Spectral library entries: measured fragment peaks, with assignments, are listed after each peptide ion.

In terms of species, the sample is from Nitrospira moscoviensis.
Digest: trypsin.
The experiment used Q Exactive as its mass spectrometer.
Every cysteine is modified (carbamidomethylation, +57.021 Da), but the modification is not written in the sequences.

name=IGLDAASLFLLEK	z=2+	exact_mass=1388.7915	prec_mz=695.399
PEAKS
171.112 = 1000 <b2>
143.117 = 557 <a2>
129.102 = 550 <y1-H2O>
147.112 = 543 <y1>
136.075 = 520
120.081 = 520 <imm F>
104.053 = 437
286.137 = 429 <internal-GLD>
201.122 = 426 <internal-SL>
389.237 = 413 <y3>
502.323 = 408 <y4>
649.388 = 392 <y5>
229.117 = 384 <internal-LD>
1106.595 = 377 <y10>
849.506 = 371 <y7>
272.159 = 352 <internal-ASL>
920.540 = 345 <y8>
130.086 = 323 <y1-NH3>
991.572 = 316 <y9>
264.145 = 304
258.143 = 304 <y2-H2O>
308.171 = 285
175.119 = 277
276.155 = 277 <y2>
348.191 = 252 <internal-SLF>
261.157 = 238 <internal-LF>
310.174 = 237
357.175 = 216 <internal-GLDA>
850.499 = 210
678.383 = 198
110.071 = 193
300.154 = 193 <internal-LDA>
130.065 = 192
399.223 = 191 <b4>
159.076 = 185 <internal-AS>
461.272 = 183 <internal-SLFL>
197.128 = 177
187.071 = 175 <internal-DA>
358.141 = 175
329.180 = 170
1107.579 = 161
762.466 = 157 <y6>
419.226 = 148 <internal-ASLF>
183.112 = 147 <internal-SL-H2O>
568.365 = 146
183.148 = 146
315.128 = 143
605.288 = 143
1276.687 = 143 <y12>
130.074 = 143
101.071 = 142
213.086 = 134
173.128 = 131 <internal-SL-CO>
240.133 = 129
428.212 = 126
443.265 = 126
325.184 = 124
440.208 = 121
102.055 = 121 <imm E>
284.194 = 121 <b3>
258.107 = 120 <internal-DAA>
718.366 = 116
390.198 = 111
185.091 = 109
$$$$
Estimated confidence: high, 99%